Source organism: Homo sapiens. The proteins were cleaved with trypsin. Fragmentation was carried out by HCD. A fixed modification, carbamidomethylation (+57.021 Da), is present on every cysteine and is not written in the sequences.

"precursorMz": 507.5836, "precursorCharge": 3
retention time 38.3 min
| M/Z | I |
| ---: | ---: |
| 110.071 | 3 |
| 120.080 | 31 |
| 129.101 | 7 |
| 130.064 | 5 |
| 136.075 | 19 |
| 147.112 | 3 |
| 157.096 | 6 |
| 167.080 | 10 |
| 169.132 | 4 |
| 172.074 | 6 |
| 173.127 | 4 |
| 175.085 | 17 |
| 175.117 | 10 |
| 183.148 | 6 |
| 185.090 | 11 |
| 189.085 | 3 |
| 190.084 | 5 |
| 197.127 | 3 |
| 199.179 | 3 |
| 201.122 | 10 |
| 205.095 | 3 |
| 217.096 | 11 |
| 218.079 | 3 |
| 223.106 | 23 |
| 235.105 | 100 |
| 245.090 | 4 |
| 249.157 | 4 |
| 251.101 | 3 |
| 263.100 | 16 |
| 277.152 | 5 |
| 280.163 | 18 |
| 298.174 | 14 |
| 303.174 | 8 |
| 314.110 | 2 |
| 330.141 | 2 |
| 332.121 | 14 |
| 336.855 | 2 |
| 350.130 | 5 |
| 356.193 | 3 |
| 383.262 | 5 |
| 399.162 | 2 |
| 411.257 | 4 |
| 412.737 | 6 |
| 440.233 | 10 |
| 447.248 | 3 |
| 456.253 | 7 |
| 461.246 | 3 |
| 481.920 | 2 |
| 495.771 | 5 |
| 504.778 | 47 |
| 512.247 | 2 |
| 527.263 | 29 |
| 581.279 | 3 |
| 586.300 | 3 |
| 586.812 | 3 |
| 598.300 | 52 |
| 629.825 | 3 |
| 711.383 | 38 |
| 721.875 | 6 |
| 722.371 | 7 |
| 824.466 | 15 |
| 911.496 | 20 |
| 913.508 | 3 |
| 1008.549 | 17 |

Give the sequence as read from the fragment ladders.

The neutral mass is 1519.729 Da for the 3+ precursor at m/z 507.5836.

y fragments, read from the C-terminus, starting with one water and one proton (19.018):
y1 175.117: +156.099 = R
y2 303.174: +128.057 = Q
y3 440.233: +137.059 = H
y4 527.263: +87.030 = S
y5 598.300: +71.037 = A
y6 711.383: +113.083 = L/I
y7 824.466: +113.083 = L/I
y8 911.496: +87.030 = S
y9 1008.549: +97.053 = P
How far from the last y ion to MH+? 512.19 = an open gap

Beginning at a proton (1.007), read the b ions from the N-terminus:
b2 263.100: +262.093 = a gap that fits D + F, or M + M (order open)
b3 350.130: +87.030 = S

The complement of y 1008.549 lies 163.06 from b 350.130: Y

Partial sequence: <262.093>SYPSLLASHQR. Each L may be isoleucine.

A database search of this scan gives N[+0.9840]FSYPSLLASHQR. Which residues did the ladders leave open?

The gap of 262.093 is N[+0.9840]F, calculated 262.095.
The peptide's calculated mass is 1519.742 Da.

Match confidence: high, 99%
Peak annotations: immonium H 110.07, immonium F 120.08, immonium Y 136.08, internal PS-CO 157.10, internal PS-H2O 167.08, internal SL-CO 173.13, y1 175.12, internal PS 185.09, internal SL 201.12, internal SY-CO 223.11, a2 235.11, b2-H2O 245.09, internal SY 251.10, b2 263.10, internal PSL-H2O 280.16, internal PSL 298.17, y2 303.17, b3-H2O 332.12, b3 350.13, y6++ 356.19, internal PSLL 411.26, y7++ 412.74, y3 440.23, y8-H2O++ 447.25, y8++ 456.25, y9-H2O++ 495.77, y9++ 504.78, y4 527.26, y5-NH3 581.28, y5 598.30, y11++ 629.83, y6 711.38, y7 824.47, y8 911.50, y9 1008.55